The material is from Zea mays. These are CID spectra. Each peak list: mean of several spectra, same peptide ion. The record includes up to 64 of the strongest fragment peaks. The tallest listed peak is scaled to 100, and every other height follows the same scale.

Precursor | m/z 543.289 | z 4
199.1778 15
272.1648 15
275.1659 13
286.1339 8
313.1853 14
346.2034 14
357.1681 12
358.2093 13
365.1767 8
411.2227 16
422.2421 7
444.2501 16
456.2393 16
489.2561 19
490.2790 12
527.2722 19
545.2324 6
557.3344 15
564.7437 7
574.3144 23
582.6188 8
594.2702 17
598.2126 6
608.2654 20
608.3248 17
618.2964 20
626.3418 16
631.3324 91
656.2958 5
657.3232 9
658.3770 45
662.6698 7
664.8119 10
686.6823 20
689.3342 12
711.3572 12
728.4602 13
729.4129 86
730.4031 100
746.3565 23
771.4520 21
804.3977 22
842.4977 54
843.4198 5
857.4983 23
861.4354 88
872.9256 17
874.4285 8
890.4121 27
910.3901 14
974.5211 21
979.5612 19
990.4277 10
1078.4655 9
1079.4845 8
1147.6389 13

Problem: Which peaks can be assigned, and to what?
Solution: 729.4129 y7+, 842.4977 y8+, 658.3770 y6+, 574.3144 y11++, 804.3977 y14++, 979.5612 y9+, 872.9256 y15++, 444.2501 y4+, 272.1648 y2+, 557.3344 y5+, 313.1853 b3+, 1147.6389 y11+, 711.3572 y13++, 490.2790 y9++, 664.8119 b11++, 662.6698 y17+++, 598.2126 internal-HWNC(cam), 656.2958 b11-NH3++

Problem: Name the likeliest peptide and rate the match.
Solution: LAQLHWNC(cam)PAHLATLATPR (0.99)